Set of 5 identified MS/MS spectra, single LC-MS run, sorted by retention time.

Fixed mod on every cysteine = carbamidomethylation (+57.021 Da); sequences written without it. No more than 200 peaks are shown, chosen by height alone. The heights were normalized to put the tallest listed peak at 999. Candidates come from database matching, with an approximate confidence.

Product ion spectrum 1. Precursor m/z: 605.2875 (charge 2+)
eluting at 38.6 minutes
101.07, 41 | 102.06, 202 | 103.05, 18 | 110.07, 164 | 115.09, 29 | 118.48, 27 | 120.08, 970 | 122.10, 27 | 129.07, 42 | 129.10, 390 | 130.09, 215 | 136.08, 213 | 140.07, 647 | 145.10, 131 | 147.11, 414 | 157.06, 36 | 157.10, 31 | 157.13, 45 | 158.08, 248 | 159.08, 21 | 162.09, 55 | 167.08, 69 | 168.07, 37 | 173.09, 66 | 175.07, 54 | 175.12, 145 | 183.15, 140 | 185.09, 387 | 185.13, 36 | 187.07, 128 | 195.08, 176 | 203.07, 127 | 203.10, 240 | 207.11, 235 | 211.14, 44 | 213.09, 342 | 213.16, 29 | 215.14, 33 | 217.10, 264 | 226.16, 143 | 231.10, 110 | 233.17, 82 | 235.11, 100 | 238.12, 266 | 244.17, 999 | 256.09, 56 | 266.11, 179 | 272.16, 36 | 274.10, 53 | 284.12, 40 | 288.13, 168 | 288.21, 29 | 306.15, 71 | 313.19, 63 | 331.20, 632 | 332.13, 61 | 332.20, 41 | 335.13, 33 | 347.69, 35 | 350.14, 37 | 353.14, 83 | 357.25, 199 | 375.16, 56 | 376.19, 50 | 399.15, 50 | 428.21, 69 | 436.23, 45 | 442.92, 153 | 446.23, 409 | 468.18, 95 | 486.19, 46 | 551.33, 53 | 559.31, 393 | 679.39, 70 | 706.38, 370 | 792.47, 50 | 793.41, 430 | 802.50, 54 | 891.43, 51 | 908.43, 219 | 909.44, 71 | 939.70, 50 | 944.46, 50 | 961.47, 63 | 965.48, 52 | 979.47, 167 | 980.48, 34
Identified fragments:
147.11 y1 +K
244.17 y2 +P
331.20 y3 +S
446.23 y4 +D
559.31 y5 +I
706.38 y6 +F
793.41 y7 +S
908.43 y8 +D
979.47 y9 +A
231.10 b2 +ET
129.10 y1-H2O
130.09 y1-NH3
226.16 y2-H2O
313.19 y3-H2O
428.21 y4-H2O
961.47 y9-H2O
213.09 b2-H2O
284.12 b3-H2O
399.15 b4-H2O
486.19 b5-H2O
102.06 a1
203.10 a2
145.10 internal TA-CO
157.10 internal SP-CO
159.08 internal AD-CO
167.08 internal SP-H2O
173.09 internal TA
175.07 internal DS-CO
185.09 internal SP
187.07 internal AD
203.07 internal DS
256.09 internal ADS-H2O
274.10 internal ADS
332.13 internal DSF-H2O
350.14 internal DSF
376.19 internal FID
120.08 imm. F
332.20 y3 isotope
980.48 y9 isotope
Leading candidate: ETADSFIDSPK
Certainty: very strong
Precursor mass error: +3.6 ppm
Neutral mass: 1208.560 Da
Another precursor seems to contribute: FSALLQGHPIK/2 at m/z 605.85, with b2 235.11, b3 306.15, y3 357.25, y5 551.33, y6 679.39, y7 792.47

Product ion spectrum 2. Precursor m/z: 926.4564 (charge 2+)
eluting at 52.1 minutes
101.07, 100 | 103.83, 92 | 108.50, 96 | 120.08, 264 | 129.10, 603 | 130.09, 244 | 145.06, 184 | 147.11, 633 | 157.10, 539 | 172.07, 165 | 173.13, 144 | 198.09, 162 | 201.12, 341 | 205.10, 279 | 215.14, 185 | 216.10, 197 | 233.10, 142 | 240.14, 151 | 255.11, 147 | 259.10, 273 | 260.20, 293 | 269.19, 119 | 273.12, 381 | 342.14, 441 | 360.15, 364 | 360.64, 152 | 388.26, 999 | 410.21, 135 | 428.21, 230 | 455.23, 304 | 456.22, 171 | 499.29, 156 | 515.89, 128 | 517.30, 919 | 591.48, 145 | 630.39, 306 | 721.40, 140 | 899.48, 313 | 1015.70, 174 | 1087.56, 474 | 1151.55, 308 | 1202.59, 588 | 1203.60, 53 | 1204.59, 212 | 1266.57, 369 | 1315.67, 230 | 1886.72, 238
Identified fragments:
147.11 y1 +K
260.20 y2 +I
388.26 y4 +GA
517.30 y5 +E
630.39 y6 +I
201.12 b2 +IS
129.10 y1-H2O
130.09 y1-NH3
499.29 y5-H2O
899.48 y9-CH4SO
1087.56 y11-CH4SO
1202.59 y12-CH4SO
1315.67 y13-CH4SO
240.14 b3-H2O
455.23 b5-H2O
173.13 a2
255.11 internal GNT-H2O
259.10 internal SGN
273.12 internal GNT
360.15 internal SGNT
1203.60 y12-CH4SO isotope
Leading candidate: ISGNTLDSTGM[Oxidation]EIEGAIK
Certainty: strong
Precursor mass error: +2.7 ppm
Neutral mass: 1850.898 Da

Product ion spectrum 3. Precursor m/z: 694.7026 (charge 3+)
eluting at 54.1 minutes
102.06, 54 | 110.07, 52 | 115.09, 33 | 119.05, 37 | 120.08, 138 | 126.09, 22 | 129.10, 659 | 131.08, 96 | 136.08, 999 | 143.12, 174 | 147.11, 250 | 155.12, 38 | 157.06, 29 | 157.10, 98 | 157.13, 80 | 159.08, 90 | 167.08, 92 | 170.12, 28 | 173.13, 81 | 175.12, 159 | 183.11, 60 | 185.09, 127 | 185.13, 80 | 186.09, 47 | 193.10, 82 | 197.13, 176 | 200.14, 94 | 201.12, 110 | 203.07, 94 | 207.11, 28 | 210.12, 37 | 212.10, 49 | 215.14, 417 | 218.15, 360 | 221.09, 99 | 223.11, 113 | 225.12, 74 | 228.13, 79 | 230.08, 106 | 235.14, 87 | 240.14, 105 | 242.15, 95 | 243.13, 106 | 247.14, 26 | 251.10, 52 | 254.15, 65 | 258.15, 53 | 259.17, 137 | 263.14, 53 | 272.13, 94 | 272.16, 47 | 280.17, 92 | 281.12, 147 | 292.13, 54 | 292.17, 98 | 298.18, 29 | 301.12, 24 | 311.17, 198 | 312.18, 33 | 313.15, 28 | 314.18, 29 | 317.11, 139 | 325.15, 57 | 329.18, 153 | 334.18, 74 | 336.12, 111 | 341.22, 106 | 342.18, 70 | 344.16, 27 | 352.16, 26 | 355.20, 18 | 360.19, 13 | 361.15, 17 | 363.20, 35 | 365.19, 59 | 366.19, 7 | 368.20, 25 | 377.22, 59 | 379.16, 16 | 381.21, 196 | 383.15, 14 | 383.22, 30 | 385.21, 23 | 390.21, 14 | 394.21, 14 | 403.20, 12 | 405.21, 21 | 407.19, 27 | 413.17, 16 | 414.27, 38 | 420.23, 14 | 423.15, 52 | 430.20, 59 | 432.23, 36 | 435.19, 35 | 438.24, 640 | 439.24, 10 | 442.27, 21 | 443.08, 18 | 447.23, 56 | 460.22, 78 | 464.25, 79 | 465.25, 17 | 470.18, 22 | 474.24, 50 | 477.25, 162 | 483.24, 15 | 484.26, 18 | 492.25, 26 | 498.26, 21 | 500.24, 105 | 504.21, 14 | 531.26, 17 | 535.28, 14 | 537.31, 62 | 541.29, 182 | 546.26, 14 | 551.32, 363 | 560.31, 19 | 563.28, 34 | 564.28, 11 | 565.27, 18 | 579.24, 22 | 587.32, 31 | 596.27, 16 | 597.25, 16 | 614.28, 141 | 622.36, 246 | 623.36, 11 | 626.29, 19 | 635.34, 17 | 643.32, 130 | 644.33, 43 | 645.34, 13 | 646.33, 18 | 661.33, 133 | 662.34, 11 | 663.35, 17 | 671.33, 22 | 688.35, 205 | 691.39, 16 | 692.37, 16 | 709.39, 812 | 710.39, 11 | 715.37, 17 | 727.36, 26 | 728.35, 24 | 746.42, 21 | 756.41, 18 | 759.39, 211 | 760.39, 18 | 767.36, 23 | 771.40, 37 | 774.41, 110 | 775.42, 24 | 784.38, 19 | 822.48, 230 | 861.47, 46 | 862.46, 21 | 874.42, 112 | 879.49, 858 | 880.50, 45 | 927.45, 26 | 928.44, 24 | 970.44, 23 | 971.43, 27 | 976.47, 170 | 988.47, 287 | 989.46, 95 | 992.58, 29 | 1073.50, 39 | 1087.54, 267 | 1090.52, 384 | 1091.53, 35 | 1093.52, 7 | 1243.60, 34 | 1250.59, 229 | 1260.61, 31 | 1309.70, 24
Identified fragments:
147.11 y1 +K
218.15 y2 +A
381.21 y3 +Y
438.24 y4 +G
551.32 y5 +L
622.36 y6 +A
709.39 y7 +S
355.20 y7++
822.48 y8 +L
879.49 y9 +G
992.58 y10 +L
292.17 b2 +YK
363.20 b3 +A
477.25 b4 +N
661.33 b6 +PS
774.41 b7 +I
976.47 b9 +SD
1090.52 b10 +N
1260.61 b12 +LG
129.10 y1-H2O
200.14 y2-H2O
201.12 y2-NH3
691.39 y7-H2O
692.37 y7-NH3
646.33 y13-NH3++
460.22 b4-NH3
643.32 b6-H2O
756.41 b7-H2O
1073.50 b10-NH3
1243.60 b12-NH3
746.42 a7
131.08 internal SA-CO
157.10 internal PS-CO
157.13 internal AL-CO
159.08 internal SA
167.08 internal PS-H2O
185.09 internal PS
185.13 internal AL
186.09 internal AN
193.10 internal GY-CO
203.07 internal SD
212.10 internal NP
221.09 internal GY
228.13 internal NL
230.08 internal DN
240.14 internal GLS-H2O
242.15 internal ALG
254.15 internal LSA-H2O
258.15 internal GLS
272.16 internal LSA
280.17 internal PSI-H2O
292.13 internal GYA
298.18 internal PSI
317.11 internal SDN
329.18 internal GLSA
334.18 internal LGY
385.21 internal PSIS
405.21 internal ALGY
430.20 internal ISDN
500.24 internal PSISD
136.08 imm. Y
439.24 y4 isotope
623.36 y6 isotope
662.34 b6 isotope
710.39 y7 isotope
880.50 y9 isotope
1091.53 b10 isotope
Leading candidate: YKANPSISDNLGLSALGYAK
Certainty: very strong
Precursor mass error: +3.2 ppm
Neutral mass: 2081.086 Da
Another precursor seems to contribute: ELASYGDVYVNDAFGTAHR/3 at m/z 695.66, with y1 175.12, b2 243.13, y2 312.18, y3 383.22, y4 484.26, y5 541.29, y6 688.35, y7 759.39, y8 874.42, y9 988.47, y10 1087.54, y11 1250.59

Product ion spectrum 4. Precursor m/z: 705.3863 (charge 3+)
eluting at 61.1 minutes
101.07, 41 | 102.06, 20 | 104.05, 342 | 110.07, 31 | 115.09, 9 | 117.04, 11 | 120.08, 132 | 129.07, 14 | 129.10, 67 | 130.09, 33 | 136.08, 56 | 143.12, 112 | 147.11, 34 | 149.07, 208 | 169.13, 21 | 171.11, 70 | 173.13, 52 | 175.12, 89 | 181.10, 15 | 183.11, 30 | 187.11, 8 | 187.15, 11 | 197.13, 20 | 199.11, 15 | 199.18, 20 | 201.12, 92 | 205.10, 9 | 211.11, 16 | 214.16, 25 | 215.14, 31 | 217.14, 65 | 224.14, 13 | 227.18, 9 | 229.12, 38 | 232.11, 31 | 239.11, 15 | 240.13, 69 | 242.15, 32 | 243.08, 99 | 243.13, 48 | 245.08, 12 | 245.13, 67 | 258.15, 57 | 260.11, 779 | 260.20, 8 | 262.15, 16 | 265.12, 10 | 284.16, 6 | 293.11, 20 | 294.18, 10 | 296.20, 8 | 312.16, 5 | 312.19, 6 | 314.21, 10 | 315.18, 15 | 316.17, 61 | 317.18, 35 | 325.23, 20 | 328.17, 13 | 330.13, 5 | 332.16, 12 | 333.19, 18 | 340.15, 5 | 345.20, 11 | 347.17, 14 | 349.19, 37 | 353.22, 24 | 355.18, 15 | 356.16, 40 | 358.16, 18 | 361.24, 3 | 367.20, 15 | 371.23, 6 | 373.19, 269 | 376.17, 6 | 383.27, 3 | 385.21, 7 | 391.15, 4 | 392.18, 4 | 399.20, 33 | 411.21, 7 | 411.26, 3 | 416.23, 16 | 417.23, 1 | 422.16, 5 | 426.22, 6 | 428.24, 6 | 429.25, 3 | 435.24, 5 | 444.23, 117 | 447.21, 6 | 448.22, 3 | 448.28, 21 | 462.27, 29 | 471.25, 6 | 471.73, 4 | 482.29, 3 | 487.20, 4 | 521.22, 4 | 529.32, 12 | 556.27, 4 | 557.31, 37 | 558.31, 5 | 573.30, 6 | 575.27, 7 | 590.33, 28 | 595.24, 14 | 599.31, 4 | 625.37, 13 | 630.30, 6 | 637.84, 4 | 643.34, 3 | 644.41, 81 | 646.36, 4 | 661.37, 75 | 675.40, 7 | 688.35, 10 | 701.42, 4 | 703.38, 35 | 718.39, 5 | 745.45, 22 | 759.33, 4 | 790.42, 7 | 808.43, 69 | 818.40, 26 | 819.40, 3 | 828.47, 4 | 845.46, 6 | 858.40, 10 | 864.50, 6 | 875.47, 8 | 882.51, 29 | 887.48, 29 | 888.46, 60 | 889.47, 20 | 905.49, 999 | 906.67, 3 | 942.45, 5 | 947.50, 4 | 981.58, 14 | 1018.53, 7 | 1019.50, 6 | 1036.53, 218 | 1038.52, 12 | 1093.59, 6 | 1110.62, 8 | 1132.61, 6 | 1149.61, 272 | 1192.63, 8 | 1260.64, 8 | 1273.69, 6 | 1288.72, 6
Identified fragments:
147.11 y1 +K
260.20 y2 +I
361.24 y3 +T
448.28 y4 +S
644.41 y6 +PV
745.45 y7 +T
882.51 y8 +H
981.58 y9 +V
1110.62 y10 +E
1273.69 y11 +Y
171.11 b2 +GL
258.15 b3 +S
371.23 b4 +L
129.10 y1-H2O
130.09 y1-NH3
864.50 y8-H2O
482.29 y9-H2O++
1093.59 y10-NH3
240.13 b3-H2O
353.22 b4-H2O
143.12 a2
102.06 imm. E
110.07 imm. H
136.08 imm. Y
Leading candidate: GLSLIEVEYEVHTPVSTIK
Certainty: strong
Precursor mass error: +3.0 ppm
Neutral mass: 2113.137 Da
Another precursor seems to contribute: MQLMPFAQISSR/2 at m/z 704.86, with y1 175.12, b2 260.11, y2 262.15, y3 349.19, b3 373.19, y4 462.27, y5 590.33, y6 661.37, y7 808.43, y8 905.49, y9 1036.53, y10 1149.61

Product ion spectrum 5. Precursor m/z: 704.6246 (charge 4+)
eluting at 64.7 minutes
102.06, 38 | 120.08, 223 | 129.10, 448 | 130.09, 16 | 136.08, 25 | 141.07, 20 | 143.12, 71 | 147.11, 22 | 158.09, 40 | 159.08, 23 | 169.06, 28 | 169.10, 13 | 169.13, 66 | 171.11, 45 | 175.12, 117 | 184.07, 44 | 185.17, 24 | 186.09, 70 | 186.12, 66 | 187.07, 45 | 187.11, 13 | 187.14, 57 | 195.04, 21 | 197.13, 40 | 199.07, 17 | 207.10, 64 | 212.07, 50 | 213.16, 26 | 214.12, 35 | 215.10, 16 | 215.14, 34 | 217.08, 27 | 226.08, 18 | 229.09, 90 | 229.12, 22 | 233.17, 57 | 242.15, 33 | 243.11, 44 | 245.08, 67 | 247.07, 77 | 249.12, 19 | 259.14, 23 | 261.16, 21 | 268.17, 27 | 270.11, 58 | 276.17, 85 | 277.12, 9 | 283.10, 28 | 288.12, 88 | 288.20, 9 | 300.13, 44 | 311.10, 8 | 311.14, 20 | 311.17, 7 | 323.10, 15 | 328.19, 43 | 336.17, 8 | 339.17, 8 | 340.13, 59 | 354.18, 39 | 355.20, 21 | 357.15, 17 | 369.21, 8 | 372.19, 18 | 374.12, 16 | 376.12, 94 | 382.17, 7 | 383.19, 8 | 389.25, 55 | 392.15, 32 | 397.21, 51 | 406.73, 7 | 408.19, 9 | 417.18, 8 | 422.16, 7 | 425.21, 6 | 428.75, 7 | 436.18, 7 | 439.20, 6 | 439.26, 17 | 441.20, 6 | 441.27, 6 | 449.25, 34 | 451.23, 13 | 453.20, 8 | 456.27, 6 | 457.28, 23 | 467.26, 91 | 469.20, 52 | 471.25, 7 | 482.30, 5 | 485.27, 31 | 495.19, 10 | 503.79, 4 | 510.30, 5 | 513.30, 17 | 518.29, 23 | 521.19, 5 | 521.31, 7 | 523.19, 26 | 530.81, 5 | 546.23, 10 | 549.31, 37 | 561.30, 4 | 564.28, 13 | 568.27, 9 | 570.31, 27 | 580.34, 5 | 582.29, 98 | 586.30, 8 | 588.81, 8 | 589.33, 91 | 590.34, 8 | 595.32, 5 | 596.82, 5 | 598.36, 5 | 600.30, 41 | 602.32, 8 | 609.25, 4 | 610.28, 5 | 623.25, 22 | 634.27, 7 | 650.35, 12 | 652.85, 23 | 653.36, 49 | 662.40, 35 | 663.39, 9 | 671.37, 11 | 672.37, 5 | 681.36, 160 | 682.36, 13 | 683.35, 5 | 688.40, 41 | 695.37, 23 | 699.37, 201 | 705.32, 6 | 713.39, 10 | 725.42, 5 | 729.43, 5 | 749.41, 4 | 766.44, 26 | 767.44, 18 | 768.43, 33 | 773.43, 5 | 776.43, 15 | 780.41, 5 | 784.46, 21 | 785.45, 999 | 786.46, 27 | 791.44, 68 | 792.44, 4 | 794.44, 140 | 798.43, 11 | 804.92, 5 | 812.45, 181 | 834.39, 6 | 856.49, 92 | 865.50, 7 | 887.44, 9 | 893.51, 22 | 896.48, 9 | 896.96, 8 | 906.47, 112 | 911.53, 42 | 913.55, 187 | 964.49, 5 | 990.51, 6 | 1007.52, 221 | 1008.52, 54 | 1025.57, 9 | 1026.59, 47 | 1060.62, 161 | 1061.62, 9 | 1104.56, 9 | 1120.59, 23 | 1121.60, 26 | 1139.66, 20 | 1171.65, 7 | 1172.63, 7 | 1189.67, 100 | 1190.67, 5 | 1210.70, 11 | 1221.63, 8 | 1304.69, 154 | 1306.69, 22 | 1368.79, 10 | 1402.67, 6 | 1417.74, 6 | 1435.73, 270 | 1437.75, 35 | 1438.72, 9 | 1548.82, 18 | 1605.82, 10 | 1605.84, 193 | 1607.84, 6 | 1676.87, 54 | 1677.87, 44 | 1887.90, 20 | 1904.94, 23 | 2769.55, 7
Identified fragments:
175.12 y1 +R
276.17 y2 +T
389.25 y3 +I
518.29 y4 +E
589.33 y5 +A
688.40 y6 +V
785.45 y7 +P
913.55 y8 +K
457.28 y8++
1060.62 y9 +F
530.81 y9++
1189.67 y10 +E
1304.69 y11 +D
652.85 y11++
1435.73 y12 +M
1548.82 y13 +I
1605.84 y14 +G
1676.87 y15 +A
672.37 y25++++
187.07 b2 +EG
372.19 b4 +GK
485.27 b5 +I
600.30 b6 +D
699.37 b7 +V
812.45 b8 +L
911.53 b9 +V
1025.57 b10 +N
570.31 b11++ +N
158.09 y1-NH3
259.14 y2-NH3
186.12 y3-H2O++
671.37 y6-NH3
767.44 y7-H2O
768.43 y7-NH3
1171.65 y10-H2O
1172.63 y10-NH3
887.44 y16-NH3++
1306.69 y24-NH3++
169.06 b2-H2O
226.08 b3-H2O
354.18 b4-H2O
467.26 b5-H2O
582.29 b6-H2O
681.36 b7-H2O
794.44 b8-H2O
893.51 b9-H2O
1121.60 b11-H2O
561.30 b11-H2O++
596.82 b12-H2O++
102.06 a1
159.08 a2
784.46 a8
143.12 internal GI-CO
169.13 internal PV-CO
171.11 internal GI
185.17 internal VL-CO
186.09 internal NA
187.11 internal DV-CO
187.14 internal IT-CO
197.13 internal PV
213.16 internal VL
214.12 internal VN
215.10 internal DV
215.14 internal IT
217.08 internal DE-CO
229.09 internal NN
229.12 internal ID
242.15 internal AGI
243.11 internal NAG
245.08 internal DE
247.07 internal MD
249.12 internal EF-CO
268.17 internal PVA
277.12 internal EF
300.13 internal NNA
357.15 internal NNAG
376.12 internal MDE
392.15 internal DEF
397.21 internal PVAE
417.18 internal GIMD
441.27 internal IDVL
523.19 internal MDEF
120.08 imm. F
590.34 y5 isotope
682.36 b7-H2O isotope
786.46 y7 isotope
1061.62 y9 isotope
1190.67 y10 isotope
1677.87 y15 isotope
Leading candidate: EGGKIDVLVNNAGIMDEFKPVAEITR
Certainty: very strong
Precursor mass error: +3.8 ppm
Neutral mass: 2814.469 Da
Another precursor seems to contribute: ADTLTDEINFLR/2 at m/z 704.36, with b3 288.12, y2 288.20, y4 549.31, y5 662.40, y6 791.44, y7 906.47, y8 1007.52

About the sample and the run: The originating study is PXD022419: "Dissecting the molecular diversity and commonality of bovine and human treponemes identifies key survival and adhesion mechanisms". Cell pellets lysed in SDS/DTT with heating and sonication, FASP digestion with trypsin, desalted; nanoLC on a 50 cm C18 column with a 90 min gradient; Q Exactive data-dependent top-10 HCD. Experimental condition: material: cell pellet. Digested with trypsin. The mass spectrometer used for acquisition was Q Exactive.